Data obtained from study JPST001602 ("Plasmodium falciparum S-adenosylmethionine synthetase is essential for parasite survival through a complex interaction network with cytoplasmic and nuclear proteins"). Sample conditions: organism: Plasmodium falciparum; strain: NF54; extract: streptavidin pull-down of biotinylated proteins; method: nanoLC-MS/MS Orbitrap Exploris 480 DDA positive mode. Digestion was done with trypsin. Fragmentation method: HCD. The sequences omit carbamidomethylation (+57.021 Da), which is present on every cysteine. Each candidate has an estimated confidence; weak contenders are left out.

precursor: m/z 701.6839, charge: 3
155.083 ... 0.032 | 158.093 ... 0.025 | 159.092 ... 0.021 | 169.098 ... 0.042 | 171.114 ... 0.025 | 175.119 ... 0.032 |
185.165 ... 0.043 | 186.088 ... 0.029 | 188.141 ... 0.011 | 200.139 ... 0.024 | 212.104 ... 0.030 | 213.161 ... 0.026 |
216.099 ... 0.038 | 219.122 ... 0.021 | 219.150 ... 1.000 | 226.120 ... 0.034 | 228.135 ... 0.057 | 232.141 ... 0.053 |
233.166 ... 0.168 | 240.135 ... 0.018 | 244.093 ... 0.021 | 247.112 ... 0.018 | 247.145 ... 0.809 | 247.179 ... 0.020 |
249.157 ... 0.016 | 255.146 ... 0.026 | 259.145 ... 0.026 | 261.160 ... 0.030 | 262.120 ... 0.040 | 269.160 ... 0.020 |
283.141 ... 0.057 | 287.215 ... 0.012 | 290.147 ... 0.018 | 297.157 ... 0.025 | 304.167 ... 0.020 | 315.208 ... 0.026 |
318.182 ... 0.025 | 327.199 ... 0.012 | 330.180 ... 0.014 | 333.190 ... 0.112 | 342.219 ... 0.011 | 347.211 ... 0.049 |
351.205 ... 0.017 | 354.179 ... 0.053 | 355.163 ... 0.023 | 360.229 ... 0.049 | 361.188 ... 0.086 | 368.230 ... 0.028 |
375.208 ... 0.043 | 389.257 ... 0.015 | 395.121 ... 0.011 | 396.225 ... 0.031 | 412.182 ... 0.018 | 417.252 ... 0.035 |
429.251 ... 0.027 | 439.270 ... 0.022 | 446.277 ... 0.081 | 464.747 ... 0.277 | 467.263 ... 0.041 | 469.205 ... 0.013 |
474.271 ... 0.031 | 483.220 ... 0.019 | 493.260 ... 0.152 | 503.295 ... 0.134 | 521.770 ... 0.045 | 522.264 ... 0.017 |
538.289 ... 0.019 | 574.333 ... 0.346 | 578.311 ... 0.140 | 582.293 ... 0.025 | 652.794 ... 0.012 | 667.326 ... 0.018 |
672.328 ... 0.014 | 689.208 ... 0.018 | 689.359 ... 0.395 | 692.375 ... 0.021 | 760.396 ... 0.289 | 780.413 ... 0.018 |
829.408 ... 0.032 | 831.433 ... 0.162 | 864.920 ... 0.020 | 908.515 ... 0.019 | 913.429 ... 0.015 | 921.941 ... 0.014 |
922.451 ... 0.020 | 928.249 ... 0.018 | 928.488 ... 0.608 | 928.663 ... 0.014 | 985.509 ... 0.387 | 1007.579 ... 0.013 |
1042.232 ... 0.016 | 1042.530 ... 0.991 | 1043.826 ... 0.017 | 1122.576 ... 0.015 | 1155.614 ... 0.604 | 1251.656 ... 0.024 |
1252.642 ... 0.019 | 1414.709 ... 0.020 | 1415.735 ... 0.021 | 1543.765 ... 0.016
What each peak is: {"a2": 233.166, "b2": 261.160, "a3": 347.211, "b3": 375.208, "y4": 538.289, "y5": 667.326, "y6": 780.413, "y13^2": 829.408, "b14^2": 864.920, "y7": 908.515, "y15-17^2": 913.429, "y15^2": 921.941, "y15^2 13C": 922.451, "y8": 1007.579, "y10": 1251.656, "y11": 1414.709, "y12": 1543.765}
Candidate: FINANEYEDVKLEYLDK
Estimated probability: 0.90
Not ruled out: none close
Modifications: none; Chemical formula: C96H143N21O32; Precursor mass error: +4.3 ppm; Intensity explained: 6%; Observed mass: 2102.030 Da; Stretches of unproven order: F1-I2, E8-D9, L15-K17
Probably mixed in: FVLGGPAADAGLTGR, 2+, precursor 701.38. Ions: y1 175.119, y2 232.141, b2 247.145, y3 333.190, b3 360.229, b4 417.252, y4 446.277, b5 474.271, y5 503.295, y6 574.333, y7 689.359, y8 760.396, y9 831.433, y10 928.488, y11 985.509, y12 1042.530, y13 1155.614